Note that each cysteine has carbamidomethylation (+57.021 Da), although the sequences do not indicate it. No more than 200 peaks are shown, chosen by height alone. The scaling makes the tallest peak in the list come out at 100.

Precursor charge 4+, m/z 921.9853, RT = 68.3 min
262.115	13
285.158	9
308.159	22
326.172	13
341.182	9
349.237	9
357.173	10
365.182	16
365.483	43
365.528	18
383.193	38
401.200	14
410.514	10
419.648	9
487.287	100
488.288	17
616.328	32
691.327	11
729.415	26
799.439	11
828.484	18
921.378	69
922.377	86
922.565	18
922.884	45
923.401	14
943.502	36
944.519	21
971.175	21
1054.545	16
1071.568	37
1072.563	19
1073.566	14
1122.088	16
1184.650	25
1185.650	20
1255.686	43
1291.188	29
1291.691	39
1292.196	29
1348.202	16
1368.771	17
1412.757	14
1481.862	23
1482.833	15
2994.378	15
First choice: EITGINFSELGEDLGNAKDTVLLALQDVLEPKDK, 0.90
PTMs: none
Calculated mass: 3683.9146 Da
Precursor mass error: -0.7 ppm
Share of listed intensity explained: 54%
Backbone bonds with an ion: 12 of 33
Residues whose order the peaks leave open: E1-G4, I5-L10, G11-V21, P31-K34
Fragment annotation:
b3-H2O+	326.172
int(PKD)	341.182
b4-H2O+	383.193
b4+	401.200
y4+	487.287
y4+ isotope	488.288
y5+	616.328
y6+	729.415
y7+	828.484
y8+	943.502
y9-NH3+	1054.545
y9+	1071.568
y9+ isotope	1072.563
y9+ 2nd isotope	1073.566
y10+	1184.650
y10+ isotope	1185.650
y11+	1255.686
y24++	1291.188
y24++ isotope	1291.691
y24++ 2nd isotope	1292.196
y12+	1368.771
y13+	1481.862

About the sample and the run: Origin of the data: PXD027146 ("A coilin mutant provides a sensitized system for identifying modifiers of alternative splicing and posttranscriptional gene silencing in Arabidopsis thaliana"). The sample was taken from Arabidopsis thaliana. Sample conditions: strain: Col-0; material: seedlings; time: 2 weeks old. The protease here was trypsin. Peptides were fragmented with HCD and the spectra were recorded on Q Exactive.